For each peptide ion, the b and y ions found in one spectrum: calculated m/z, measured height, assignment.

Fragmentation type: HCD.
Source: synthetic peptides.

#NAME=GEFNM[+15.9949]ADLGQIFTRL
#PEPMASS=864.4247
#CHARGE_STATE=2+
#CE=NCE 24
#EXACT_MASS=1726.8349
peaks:
picco 187.07 int. 7 = b2
picco 288.20 int. 25 = y2
picco 334.14 int. 7 = b3
picco 389.25 int. 45 = y3
picco 448.18 int. 6 = b4
picco 536.32 int. 100 = y4
picco 595.22 int. 26 = b5
picco 640.84 int. 6 = y11(2+)
picco 649.40 int. 41 = y5
picco 666.26 int. 11 = b6
picco 697.86 int. 25 = y12(2+)
picco 771.39 int. 44 = y13(2+)
picco 777.46 int. 16 = y6
picco 781.28 int. 15 = b7
picco 798.88 int. 19 = b14(2+)
picco 834.48 int. 86 = y7
picco 835.91 int. 1 = y14(2+)
picco 894.37 int. 22 = b8
picco 947.57 int. 34 = y8
picco 951.39 int. 4 = b9
picco 1062.59 int. 43 = y9
picco 1079.45 int. 11 = b10
picco 1133.63 int. 44 = y10
picco 1192.53 int. 21 = b11
picco 1280.67 int. 15 = y11
picco 1339.60 int. 8 = b12
picco 1394.71 int. 8 = y12
picco 1440.65 int. 3 = b13
picco 1541.78 int. 1 = y13

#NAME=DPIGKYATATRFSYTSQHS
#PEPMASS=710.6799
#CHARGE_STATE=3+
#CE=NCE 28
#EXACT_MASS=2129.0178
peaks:
picco 106.05 int. 5 = y1
picco 213.09 int. 30 = b2
picco 243.11 int. 50 = y2
picco 326.17 int. 24 = b3
picco 383.19 int. 12 = b4
picco 458.20 int. 5 = y4
picco 511.29 int. 8 = b5
picco 559.25 int. 3 = y5
picco 587.81 int. 3 = b11(2+)
picco 607.28 int. 3 = y10(2+)
picco 642.80 int. 4 = y11(2+)
picco 674.35 int. 7 = b6
picco 693.33 int. 19 = y12(2+)
picco 722.31 int. 3 = y6
picco 728.84 int. 24 = y13(2+)
picco 745.39 int. 3 = b7
picco 810.38 int. 53 = y14(2+)
picco 836.92 int. 10 = b15(2+)
picco 874.42 int. 15 = y15(2+)
picco 880.44 int. 9 = b16(2+)
picco 902.93 int. 100 = y16(2+)
picco 944.47 int. 34 = b17(2+)
picco 959.48 int. 17 = y17(2+)

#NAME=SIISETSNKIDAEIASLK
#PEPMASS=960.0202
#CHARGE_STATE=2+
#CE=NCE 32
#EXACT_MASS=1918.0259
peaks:
picco 147.11 int. 36 = y1
picco 201.12 int. 100 = b2
picco 260.20 int. 24 = y2
picco 314.21 int. 31 = b3
picco 347.23 int. 48 = y3
picco 401.24 int. 7 = b4
picco 418.27 int. 28 = y4
picco 531.35 int. 20 = y5
picco 631.33 int. 9 = b6
picco 660.39 int. 11 = y6
picco 694.85 int. 7 = b13(2+)
picco 695.38 int. 19 = y13(2+)
picco 731.43 int. 24 = y7
picco 751.39 int. 10 = b14(2+)
picco 759.90 int. 10 = y14(2+)
picco 803.42 int. 37 = y15(2+)
picco 830.43 int. 6 = b16(2+)
picco 846.46 int. 40 = y8
picco 859.96 int. 34 = y16(2+)
picco 959.54 int. 40 = y9
picco 1073.58 int. 18 = b10
picco 1087.64 int. 15 = y10
picco 1188.61 int. 26 = b11
picco 1201.68 int. 19 = y11
picco 1259.65 int. 12 = b12
picco 1288.71 int. 29 = y12
picco 1388.69 int. 23 = b13
picco 1389.76 int. 42 = y13
picco 1572.81 int. 8 = b15
picco 1605.83 int. 21 = y15

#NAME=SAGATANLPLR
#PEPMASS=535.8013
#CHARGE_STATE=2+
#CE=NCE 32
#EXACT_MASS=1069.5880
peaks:
picco 159.08 int. 63 = b2
picco 175.12 int. 15 = y1
picco 216.10 int. 100 = b3
picco 287.14 int. 25 = b4
picco 288.20 int. 4 = y2
picco 306.70 int. 1 = y5(2+)
picco 342.21 int. 1 = y6(2+)
picco 385.26 int. 80 = y3
picco 388.18 int. 6 = b5
picco 392.74 int. 5 = y7(2+)
picco 428.26 int. 1 = y8(2+)
picco 456.77 int. 1 = y9(2+)
picco 459.22 int. 2 = b6
picco 492.29 int. 1 = y10(2+)
picco 498.34 int. 28 = y4
picco 573.26 int. 1 = b7
picco 612.38 int. 65 = y5
picco 683.42 int. 69 = y6
picco 686.35 int. 2 = b8
picco 784.47 int. 99 = y7
picco 855.50 int. 17 = y8
picco 896.48 int. 1 = b10
picco 912.53 int. 75 = y9
picco 983.56 int. 1 = y10

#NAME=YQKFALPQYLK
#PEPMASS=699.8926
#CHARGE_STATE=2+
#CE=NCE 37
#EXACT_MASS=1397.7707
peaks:
picco 147.11 int. 19 = y1
picco 260.20 int. 12 = y2
picco 292.13 int. 31 = b2
picco 420.22 int. 2 = b3
picco 423.26 int. 28 = y3
picco 424.74 int. 1 = b7(2+)
picco 488.77 int. 1 = b8(2+)
picco 551.32 int. 4 = y4
picco 554.33 int. 2 = y9(2+)
picco 567.29 int. 10 = b4
picco 638.33 int. 4 = b5
picco 648.37 int. 100 = y5
picco 751.41 int. 7 = b6
picco 761.46 int. 14 = y6
picco 832.49 int. 18 = y7
picco 848.47 int. 5 = b7
picco 976.53 int. 3 = b8
picco 979.56 int. 21 = y8
picco 1107.66 int. 13 = y9
picco 1139.59 int. 1 = b9

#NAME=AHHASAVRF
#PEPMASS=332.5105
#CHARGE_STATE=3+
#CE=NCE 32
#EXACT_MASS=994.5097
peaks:
picco 173.58 int. 27 = b3(2+)
picco 209.10 int. 90 = b2
picco 322.19 int. 30 = y2
picco 346.16 int. 100 = b3
picco 421.26 int. 74 = y3
picco 492.29 int. 88 = y4
picco 579.32 int. 81 = y5
picco 650.36 int. 69 = y6
picco 787.42 int. 21 = y7

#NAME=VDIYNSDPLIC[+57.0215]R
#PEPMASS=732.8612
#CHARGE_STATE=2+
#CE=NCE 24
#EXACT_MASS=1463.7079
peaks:
picco 175.12 int. 6 = y1
picco 215.10 int. 15 = b2
picco 328.19 int. 53 = b3
picco 335.15 int. 38 = y2
picco 448.23 int. 12 = y3
picco 487.74 int. 1 = y8(2+)
picco 491.25 int. 15 = b4
picco 561.32 int. 2 = y4
picco 569.27 int. 14 = y9(2+)
picco 605.29 int. 12 = b5
picco 625.81 int. 17 = y10(2+)
picco 658.37 int. 100 = y5
picco 683.33 int. 2 = y11(2+)
picco 692.33 int. 6 = b6
picco 773.40 int. 37 = y6
picco 807.35 int. 17 = b7
picco 860.43 int. 59 = y7
picco 974.47 int. 88 = y8
picco 1017.49 int. 5 = b9
picco 1130.57 int. 7 = b10
picco 1137.54 int. 61 = y9
picco 1250.62 int. 6 = y10
picco 1290.60 int. 1 = b11
picco 1365.65 int. 3 = y11

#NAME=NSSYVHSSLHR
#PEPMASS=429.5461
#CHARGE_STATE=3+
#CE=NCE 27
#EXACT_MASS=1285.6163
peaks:
picco 156.59 int. 2 = y2(2+)
picco 175.12 int. 17 = y1
picco 202.08 int. 22 = b2
picco 300.17 int. 14 = y5(2+)
picco 312.18 int. 15 = y2
picco 368.70 int. 76 = y6(2+)
picco 418.23 int. 44 = y7(2+)
picco 425.26 int. 10 = y3
picco 488.23 int. 1 = b9(2+)
picco 499.76 int. 58 = y8(2+)
picco 512.29 int. 22 = y4
picco 543.28 int. 100 = y9(2+)
picco 586.79 int. 73 = y10(2+)
picco 599.33 int. 70 = y5
picco 736.38 int. 39 = y6
picco 835.45 int. 8 = y7

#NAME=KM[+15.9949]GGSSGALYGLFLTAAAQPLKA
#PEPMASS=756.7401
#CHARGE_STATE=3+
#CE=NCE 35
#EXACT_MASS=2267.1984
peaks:
picco 167.08 int. 2 = b3(2+)
picco 218.15 int. 94 = y2
picco 276.14 int. 3 = b2
picco 311.14 int. 2 = b7(2+)
picco 331.23 int. 11 = y3
picco 346.66 int. 3 = b8(2+)
picco 403.20 int. 5 = b9(2+)
picco 428.29 int. 100 = y4
picco 484.73 int. 6 = b10(2+)
picco 513.24 int. 36 = b11(2+)
picco 556.35 int. 6 = y5
picco 569.78 int. 24 = b12(2+)
picco 627.38 int. 23 = y6
picco 643.32 int. 9 = b13(2+)
picco 692.30 int. 21 = b8
picco 698.42 int. 31 = y7
picco 699.86 int. 3 = b14(2+)
picco 750.38 int. 4 = b15(2+)
picco 769.46 int. 34 = y8
picco 805.39 int. 36 = b9
picco 870.50 int. 53 = y9
picco 969.49 int. 8 = b20(2+)
picco 983.59 int. 21 = y10
picco 1025.47 int. 29 = b11
picco 1130.66 int. 12 = y11
picco 1138.56 int. 26 = b12
picco 1300.76 int. 4 = y13

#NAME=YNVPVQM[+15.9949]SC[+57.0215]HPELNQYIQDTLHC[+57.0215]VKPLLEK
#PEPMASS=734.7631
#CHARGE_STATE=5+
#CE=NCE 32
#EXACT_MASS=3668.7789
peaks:
picco 147.11 int. 9 = y1
picco 276.16 int. 5 = y2
picco 278.11 int. 100 = b2
picco 377.18 int. 15 = b3
picco 389.24 int. 6 = y3
picco 474.23 int. 1 = b4
picco 493.79 int. 1 = y8(2+)
picco 502.32 int. 1 = y4
picco 562.32 int. 12 = y9(2+)
picco 565.32 int. 1 = y14(3+)
picco 573.30 int. 1 = b5
picco 599.38 int. 14 = y5
picco 618.86 int. 2 = y10(2+)
picco 669.38 int. 10 = y11(2+)
picco 726.90 int. 12 = y12(2+)
picco 729.81 int. 2 = b12(2+)
picco 786.35 int. 3 = b13(2+)
picco 790.93 int. 20 = y13(2+)
picco 813.43 int. 6 = y20(3+)
picco 826.54 int. 3 = y7
picco 843.37 int. 4 = b14(2+)
picco 847.47 int. 18 = y14(2+)
picco 907.40 int. 5 = b15(2+)
picco 912.46 int. 3 = y22(3+)
picco 929.00 int. 9 = y15(2+)
picco 941.47 int. 2 = y23(3+)
picco 986.57 int. 8 = y8
picco 990.48 int. 3 = y24(3+)
picco 993.03 int. 2 = y16(2+)
picco 1033.17 int. 2 = y25(3+)
picco 1050.05 int. 2 = y17(2+)
picco 1066.19 int. 2 = y26(3+)
picco 1098.54 int. 1 = y27(3+)
picco 1106.59 int. 2 = y18(2+)
picco 1123.63 int. 6 = y9
picco 1219.64 int. 3 = y20(2+)
picco 1452.79 int. 1 = y12